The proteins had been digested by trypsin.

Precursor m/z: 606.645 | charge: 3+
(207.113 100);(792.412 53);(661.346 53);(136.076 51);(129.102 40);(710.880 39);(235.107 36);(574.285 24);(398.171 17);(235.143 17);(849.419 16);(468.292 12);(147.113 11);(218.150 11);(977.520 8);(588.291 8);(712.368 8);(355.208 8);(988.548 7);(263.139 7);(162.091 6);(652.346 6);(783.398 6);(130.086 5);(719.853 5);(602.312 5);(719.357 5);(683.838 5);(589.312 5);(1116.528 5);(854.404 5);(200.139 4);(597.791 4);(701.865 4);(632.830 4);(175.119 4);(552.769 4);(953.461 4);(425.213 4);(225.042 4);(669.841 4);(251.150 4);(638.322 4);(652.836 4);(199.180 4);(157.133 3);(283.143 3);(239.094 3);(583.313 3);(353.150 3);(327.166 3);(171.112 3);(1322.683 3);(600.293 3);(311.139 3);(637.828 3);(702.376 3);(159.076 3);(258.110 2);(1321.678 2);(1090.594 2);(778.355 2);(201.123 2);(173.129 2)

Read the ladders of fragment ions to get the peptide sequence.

Precursor record: m/z 606.645 | charge 3+ | neutral mass 1816.913 Da.

y series from the C-terminal end, starting value H2O + H+ (19.018):
y1 147.113: +128.095 = K
y2 218.150: +71.037 = A
y3 355.208: +137.058 = H
y4 468.292: +113.084 = L/I
y5 583.313: +115.021 = D
y6 712.368: +129.055 = E
y7 849.419: +137.051 = H
y8 977.520: +128.101 = K
y9 1090.594: +113.074 = L/I
y? 1321.678: +231.084 = a gap that could be A + C(+57.02)
From the last y ion up to MH+: 496.24 = residues left unassigned

The b ladder begins at 1.007 (a proton) and is read from the N-terminus:
b2 235.107: +234.100 = a gap that could be A + Y, or F + S, or H + P
b3 398.171: +163.064 = Y

From b 398.171, y 1321.678 and the neutral mass: 99.08 = V

So far the sequence reads (234.100 Da)YV(231.084 Da)LKHEDLHAK, with masses in place of the unread parts. Mass does not tell L from I, so L stands for either.

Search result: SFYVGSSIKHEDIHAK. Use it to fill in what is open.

SF weighs 234.100, for the gap of 234.100.
GSS weighs 231.086, for the gap of 231.084.
The peptide's calculated mass is 1816.911 Da.

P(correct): 99%
Annotated peaks: y1-H2O (129.102), y1-NH3 (130.086), imm(Y) (136.076), y1 (147.113), y2-H2O (200.139), y2-NH3 (201.123), a2 (207.113), y2 (218.150), b2 (235.107), int. YV-CO (235.143), int. IH (251.150), int. YV (263.139), int. FY-CO (283.143), int. FY (311.139), y3 (355.208), b3 (398.171), y7++ (425.213), y4 (468.292), y5 (583.313), y11++ (632.830), y12-H2O++ (652.346), y12-NH3++ (652.836), y12++ (661.346), y13++ (710.880), y6 (712.368), y14-H2O++ (783.398), y14++ (792.412), y7 (849.419), y8 (977.520), y9 (1090.594), y12 (1321.678)